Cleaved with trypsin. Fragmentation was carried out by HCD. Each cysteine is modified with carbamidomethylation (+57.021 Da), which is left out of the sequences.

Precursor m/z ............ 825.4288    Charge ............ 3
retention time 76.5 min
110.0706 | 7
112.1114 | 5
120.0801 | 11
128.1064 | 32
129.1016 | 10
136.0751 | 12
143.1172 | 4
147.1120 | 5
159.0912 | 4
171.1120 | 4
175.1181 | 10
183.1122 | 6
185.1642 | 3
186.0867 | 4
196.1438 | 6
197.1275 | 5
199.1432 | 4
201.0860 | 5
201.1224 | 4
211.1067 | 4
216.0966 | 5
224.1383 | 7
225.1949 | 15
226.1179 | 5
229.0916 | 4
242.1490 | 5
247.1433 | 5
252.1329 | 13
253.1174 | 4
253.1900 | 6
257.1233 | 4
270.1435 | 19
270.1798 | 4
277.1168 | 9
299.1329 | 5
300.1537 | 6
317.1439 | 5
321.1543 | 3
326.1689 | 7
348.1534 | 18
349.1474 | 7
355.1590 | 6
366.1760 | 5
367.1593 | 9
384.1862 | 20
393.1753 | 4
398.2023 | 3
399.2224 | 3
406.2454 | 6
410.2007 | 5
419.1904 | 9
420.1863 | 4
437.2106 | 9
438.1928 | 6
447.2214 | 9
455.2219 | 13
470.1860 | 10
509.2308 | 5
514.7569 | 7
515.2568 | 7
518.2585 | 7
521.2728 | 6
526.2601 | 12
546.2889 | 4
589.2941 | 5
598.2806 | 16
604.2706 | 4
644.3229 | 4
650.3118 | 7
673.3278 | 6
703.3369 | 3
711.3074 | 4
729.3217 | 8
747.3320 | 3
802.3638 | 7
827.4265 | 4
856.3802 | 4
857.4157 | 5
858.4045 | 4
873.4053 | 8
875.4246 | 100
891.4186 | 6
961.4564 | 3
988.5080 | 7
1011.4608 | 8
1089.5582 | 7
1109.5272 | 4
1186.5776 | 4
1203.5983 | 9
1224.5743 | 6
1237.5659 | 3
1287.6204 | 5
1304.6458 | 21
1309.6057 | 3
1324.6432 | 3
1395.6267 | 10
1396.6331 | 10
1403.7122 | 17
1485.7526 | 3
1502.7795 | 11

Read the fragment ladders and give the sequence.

Precursor: m/z 825.4288; charge: 3+; neutral mass: 2473.265 Da.

y series, reading in from the C-terminus, initial value water plus a proton (19.018):
y1 147.1120: +128.0942 = K
y3 406.2454: +259.1334 = a gap that could be K + M
y4 521.2728: +115.0274 = D
y5 650.3118: +129.0390 = E
y7 875.4246: +225.1128 = a gap that could be P + Q
y8 988.5080: +113.0834 = L/I
y9 1089.5582: +101.0502 = T
y10 1203.5983: +114.0401 = N
y11 1304.6458: +101.0475 = T
y12 1403.7122: +99.0664 = V
y13 1502.7795: +99.0673 = V
From the last y ion to the intact peptide (MH+): 971.49 = an unassigned stretch

b series | from N-terminus | start H+ (1.007):
b? 270.1435: +269.1362 = an unassigned stretch
b? 384.1862: +114.0427 = N
b? 455.2219: +71.0357 = A
b? 526.2601: +71.0382 = A
b? 673.3278: +147.0677 = F
b? 802.3638: +129.0360 = E
b? 873.4053: +71.0415 = A

Between the cleavages of b 873.4053 and y 1502.7795, by the precursor mass: 99.09 = V

These singly charged ions give only part of the sequence: <gap 269.1362>NAAFEAVVVTNTL<gap 225.1128>ED<gap 259.1334>K. L stands for leucine or isoleucine, which have the same mass.

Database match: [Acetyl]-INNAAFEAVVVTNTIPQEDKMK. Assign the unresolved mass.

269.1362: [Acetyl]-IN, 269.138 by calculation
225.1128: PQ, 225.111 by calculation
259.1334: KM, 259.135 by calculation
The whole peptide comes to 2473.252 Da, against 2473.265 measured.

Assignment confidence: confident
Assignments:
- 120.0801: imm(F)
- 128.1064: a_1
- 129.1016: y_1-H2O
- 143.1172: internal AV-CO
- 147.1120: y_1
- 171.1120: internal AV
- 183.1122: internal VT-H2O
- 186.0867: internal NA
- 199.1432: internal VV
- 201.0860: internal EA
- 201.1224: internal VT
- 216.0966: internal TN
- 226.1179: internal PQ
- 229.0916: internal NN
- 242.1490: a_2
- 252.1329: b_2-H2O
- 253.1174: b_2-NH3
- 257.1233: internal NAA
- 270.1435: b_2
- 270.1798: internal AVV
- 277.1168: internal FE
- 300.1537: internal EAV
- 317.1439: y_5-NH3(2+)
- 348.1534: internal AFE
- 355.1590: internal PQE
- 366.1760: b_3-H2O
- 367.1593: b_3-NH3
- 384.1862: b_3
- 399.2224: internal EAVV
- 406.2454: y_3
- 419.1904: internal AAFE
- 437.2106: b_4-H2O
- 438.1928: b_4-NH3
- 447.2214: internal FEAV
- 455.2219: b_4
- 470.1860: internal PQED
- 509.2308: b_5-NH3
- 521.2728: y_4
- 526.2601: b_5
- 598.2806: internal PQEDK
- 650.3118: y_5
- 673.3278: b_6
- 729.3217: internal PQEDKM
- 802.3638: b_7
- 856.3802: b_8-NH3
- 857.4157: y_7-H2O
- 858.4045: y_7-NH3
- 873.4053: b_8
- 875.4246: y_7
- 988.5080: y_8
- 1089.5582: y_9
- 1186.5776: y_10-NH3
- 1203.5983: y_10
- 1287.6204: y_11-NH3
- 1304.6458: y_11
- 1403.7122: y_12
- 1485.7526: y_13-NH3
- 1502.7795: y_13